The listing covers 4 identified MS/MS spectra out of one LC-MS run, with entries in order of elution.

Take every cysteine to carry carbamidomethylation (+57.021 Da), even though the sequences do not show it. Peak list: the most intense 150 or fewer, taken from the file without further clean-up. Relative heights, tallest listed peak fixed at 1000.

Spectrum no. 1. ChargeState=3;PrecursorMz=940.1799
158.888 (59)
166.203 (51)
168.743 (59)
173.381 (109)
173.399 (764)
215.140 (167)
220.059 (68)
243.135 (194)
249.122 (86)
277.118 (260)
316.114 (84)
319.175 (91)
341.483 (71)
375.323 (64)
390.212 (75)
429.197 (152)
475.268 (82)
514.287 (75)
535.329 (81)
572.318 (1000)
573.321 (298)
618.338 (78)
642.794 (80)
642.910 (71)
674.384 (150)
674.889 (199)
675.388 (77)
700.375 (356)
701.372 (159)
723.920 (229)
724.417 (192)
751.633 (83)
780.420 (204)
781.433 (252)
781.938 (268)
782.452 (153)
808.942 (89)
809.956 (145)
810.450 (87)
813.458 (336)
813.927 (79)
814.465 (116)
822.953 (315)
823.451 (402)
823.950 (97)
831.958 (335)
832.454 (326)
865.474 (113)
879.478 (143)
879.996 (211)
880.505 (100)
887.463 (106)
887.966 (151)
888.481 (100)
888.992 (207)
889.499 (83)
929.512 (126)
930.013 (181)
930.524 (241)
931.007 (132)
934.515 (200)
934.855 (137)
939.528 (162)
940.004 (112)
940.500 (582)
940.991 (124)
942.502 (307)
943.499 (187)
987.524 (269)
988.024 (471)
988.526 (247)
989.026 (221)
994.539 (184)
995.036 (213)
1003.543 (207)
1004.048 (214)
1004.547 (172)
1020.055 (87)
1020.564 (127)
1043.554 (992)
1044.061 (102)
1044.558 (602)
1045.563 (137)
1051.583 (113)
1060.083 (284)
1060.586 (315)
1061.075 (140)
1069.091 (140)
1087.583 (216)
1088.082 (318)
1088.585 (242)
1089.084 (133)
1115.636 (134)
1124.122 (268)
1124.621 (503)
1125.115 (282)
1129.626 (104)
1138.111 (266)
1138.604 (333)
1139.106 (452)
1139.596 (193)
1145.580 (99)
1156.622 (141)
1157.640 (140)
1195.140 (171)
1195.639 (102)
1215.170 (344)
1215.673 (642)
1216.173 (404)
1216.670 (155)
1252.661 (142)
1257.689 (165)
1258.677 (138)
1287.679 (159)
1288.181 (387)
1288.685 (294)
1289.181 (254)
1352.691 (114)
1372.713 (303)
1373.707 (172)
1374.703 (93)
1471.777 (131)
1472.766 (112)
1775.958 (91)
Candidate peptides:
- EFIPHRPPFLLVDTITELQPGVSGR: 99%
Mass error: +0.0 ppm
Bond coverage: 14 of 24
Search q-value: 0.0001
Protein: 3-hydroxyacyl-[acyl-carrier-protein] dehydratase FabZ (fabZ, A0A0D8FR67)
Marked peaks: y6 572.318; y10 1043.554; y22++ M+1 1215.673; y10 M+1 1044.558; b19++ M+1 1124.621; y22++ M+2 1216.173; b14-NH3++ 823.451; y7 700.375; y22++ 1215.170; y8 813.458; b14++ 831.958; b14++ M+1 832.454; b18++ M+1 1060.586; b14-H2O++ 822.953; y9 942.502; y13 1372.713; y6 M+1 573.321; b18++ 1060.083; b19++ M+2 1125.115; b13++ M+1 781.938; b19++ 1124.122; b2 277.118; b13++ 781.433; b16-NH3++ 930.524; b12++ 723.920; b17++ M+1 1004.048; b17-H2O++ M+1 995.036; b15-NH3++ 879.996; b17++ 1003.543; b6 780.420; prec-NH3+++ 934.515; b11++ M+1 674.889; internal-EL 243.135; b12++ M+1 724.417; y9 M+1 943.499; b17-H2O++ 994.539; b16-H2O++ 930.013; y13 M+1 1373.707; b17++ M+2 1004.547; internal-TI 215.140; y12 1257.689; y7 M+1 701.372; y22++ M+3 1216.670; b11++ 674.384; b15-H2O++ 879.478; y11 1156.622; y21-H2O++ 1157.640; prec-NH3+++ M+1 934.855; y10 M+2 1045.563; y14 1471.777; y19++ M+1 1020.564; y8 M+1 814.465; b18-NH3++ 1051.583; b15-NH3++ M+1 880.505; b14-NH3++ M+1 823.950; y13 M+2 1374.703; y3 319.175; y19++ 1020.055; y22+++ 810.450; a2 249.122; y5 475.268; b11++ M+2 675.388

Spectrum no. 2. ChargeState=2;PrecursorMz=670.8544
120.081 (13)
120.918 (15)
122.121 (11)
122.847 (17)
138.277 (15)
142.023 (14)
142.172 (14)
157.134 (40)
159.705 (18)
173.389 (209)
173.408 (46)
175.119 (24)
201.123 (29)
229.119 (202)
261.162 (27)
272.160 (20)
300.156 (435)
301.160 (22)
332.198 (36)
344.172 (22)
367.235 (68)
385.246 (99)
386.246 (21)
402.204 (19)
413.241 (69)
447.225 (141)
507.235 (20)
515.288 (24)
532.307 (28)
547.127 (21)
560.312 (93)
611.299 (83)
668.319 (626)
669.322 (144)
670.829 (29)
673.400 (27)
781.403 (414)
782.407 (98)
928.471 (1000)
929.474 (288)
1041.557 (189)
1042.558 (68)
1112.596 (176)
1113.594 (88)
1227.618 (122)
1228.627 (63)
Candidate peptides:
- IDAIFLGSYWR: 99%
Mass error: +1.3 ppm
Bond coverage: 8 of 10
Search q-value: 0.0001
Protein: Uncharacterized protein (FEAC_25880, A0A0D8FQY1)
Marked peaks: y7 928.471; y5 668.319; b3 300.156; y6 781.403; y7 M+1 929.474; b2 229.119; y8 1041.557; y9 1112.596; y5 M+1 669.322; internal-DAIF 447.225; y10 1227.618; a4 385.246; y6 M+1 782.407; b5 560.312; y9 M+1 1113.594; y4 611.299; b4 413.241; y8 M+1 1042.558; y10 M+1 1228.627; internal-AIF 332.198; a2 201.123; b6 673.400; internal-IF 261.162; y1 175.119; b3 M+1 301.160; y2-NH3 344.172; a4 M+1 386.246; y3-NH3 507.235; a3 272.160; imm. F 120.081

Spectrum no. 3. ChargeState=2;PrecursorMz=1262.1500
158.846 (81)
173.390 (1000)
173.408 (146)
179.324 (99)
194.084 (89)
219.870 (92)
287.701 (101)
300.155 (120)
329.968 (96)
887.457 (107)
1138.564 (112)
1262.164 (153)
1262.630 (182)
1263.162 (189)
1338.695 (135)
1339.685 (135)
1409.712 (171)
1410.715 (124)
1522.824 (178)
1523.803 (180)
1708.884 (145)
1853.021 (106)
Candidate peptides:
- ALDITDWSVLASILESHGLEPEK: 90%
Mass error: -2.0 ppm
Bond coverage: 6 of 22
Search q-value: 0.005
Protein: DSBA-like thioredoxin domain protein (FEAC_00730, A0A0D8FY52)
Marked peaks: y14 1522.824; y13 1409.712; y16 1708.884; y12 1338.695; y13 M+1 1410.715; b3 300.155; y10 1138.564

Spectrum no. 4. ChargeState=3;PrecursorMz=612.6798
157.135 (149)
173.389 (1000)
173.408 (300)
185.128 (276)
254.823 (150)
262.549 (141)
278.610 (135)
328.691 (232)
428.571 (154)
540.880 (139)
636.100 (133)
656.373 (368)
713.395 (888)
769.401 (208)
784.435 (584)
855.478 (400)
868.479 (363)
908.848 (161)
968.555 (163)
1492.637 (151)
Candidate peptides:
- ALAEAIEAVLAAGPAALER: 90%
Mass error: +1.3 ppm
Bond coverage: 5 of 18
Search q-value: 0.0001
Protein: D-inositol 3-phosphate glycosyltransferase (mshA3, A0A0D8FYT0)
Marked peaks: y7 713.395; y8 784.435; y6 656.373; b9 868.479; b2 185.128; y6++ 328.691; y10 968.555; a2 157.135

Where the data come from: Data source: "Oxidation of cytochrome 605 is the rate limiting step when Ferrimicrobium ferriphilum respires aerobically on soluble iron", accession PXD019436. Species of origin: Ferrimicrobium acidiphilum DSM 19497. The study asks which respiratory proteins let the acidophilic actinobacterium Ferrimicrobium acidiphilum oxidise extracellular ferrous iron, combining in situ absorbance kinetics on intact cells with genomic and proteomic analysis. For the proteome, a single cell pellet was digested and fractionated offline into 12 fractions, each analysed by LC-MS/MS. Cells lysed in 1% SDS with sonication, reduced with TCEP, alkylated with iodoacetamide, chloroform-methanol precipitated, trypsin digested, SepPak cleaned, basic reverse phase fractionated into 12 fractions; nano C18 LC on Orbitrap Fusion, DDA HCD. Recorded for this sample: run type: fraction series; strain: DSM 19497; material: cells; fraction: basic reverse phase fraction 04. Digested with trypsin. Fragment spectra were generated by HCD and measured on Orbitrap Fusion.